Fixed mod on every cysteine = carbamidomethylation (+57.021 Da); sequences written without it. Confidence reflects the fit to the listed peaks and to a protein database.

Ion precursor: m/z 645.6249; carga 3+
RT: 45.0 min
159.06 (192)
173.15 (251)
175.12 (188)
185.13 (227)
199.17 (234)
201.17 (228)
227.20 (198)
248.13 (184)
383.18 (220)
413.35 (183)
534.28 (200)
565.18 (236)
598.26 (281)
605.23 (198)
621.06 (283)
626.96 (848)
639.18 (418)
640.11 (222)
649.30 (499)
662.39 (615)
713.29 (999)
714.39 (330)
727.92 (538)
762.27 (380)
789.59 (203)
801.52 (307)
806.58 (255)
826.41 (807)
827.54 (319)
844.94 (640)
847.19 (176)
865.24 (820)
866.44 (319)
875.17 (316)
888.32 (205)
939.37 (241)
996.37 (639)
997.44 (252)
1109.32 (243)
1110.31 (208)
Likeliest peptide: EHQEDPEMLIDLM[Oxidation]YR
Certainty: 99%
Elemental formula: C82H127N21O29S2; Theoretical neutral mass: 1933.8550 Da; Share of listed intensity explained: 47%; Observed mass: 1933.853 Da
Ion assignments:
159.06 (192) (unknown)
173.15 (251) (unknown)
175.12 (188) (y1)
185.13 (227) (unknown)
199.17 (234) (unknown)
201.17 (228) (unknown)
227.20 (198) (unknown)
248.13 (184) (unknown)
383.18 (220) (unknown)
413.35 (183) (unknown)
534.28 (200) (unknown)
565.18 (236) (unknown)
598.26 (281) (y4)
605.23 (198) (unknown)
621.06 (283) (unknown)
626.96 (848) (unknown)
639.18 (418) (b5)
640.11 (222) (b5 iso1)
649.30 (499) (y10++)
662.39 (615) (unknown)
713.29 (999) (y5)
714.39 (330) (y5 iso1)
727.92 (538) (unknown)
762.27 (380) (unknown)
789.59 (203) (unknown)
801.52 (307) (unknown)
806.58 (255) (unknown)
826.41 (807) (y6)
827.54 (319) (y6 iso1)
844.94 (640) (unknown)
847.19 (176) (b7-H2O)
865.24 (820) (b7)
866.44 (319) (unknown)
875.17 (316) (unknown)
888.32 (205) (unknown)
939.37 (241) (y7)
996.37 (639) (b8)
997.44 (252) (b8 iso1)
1109.32 (243) (b9)
1110.31 (208) (b9 iso1)

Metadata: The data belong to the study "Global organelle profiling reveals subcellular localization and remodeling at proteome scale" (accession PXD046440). Species listed for the study: Homo sapiens and Human coronavirus OC43. Sample details: strain: HEK293; material: cells. Protease for the digest: trypsin. Instrument and fragmentation method: Orbitrap Fusion Lumos, HCD. Fragment tolerance: 0.5 m/z.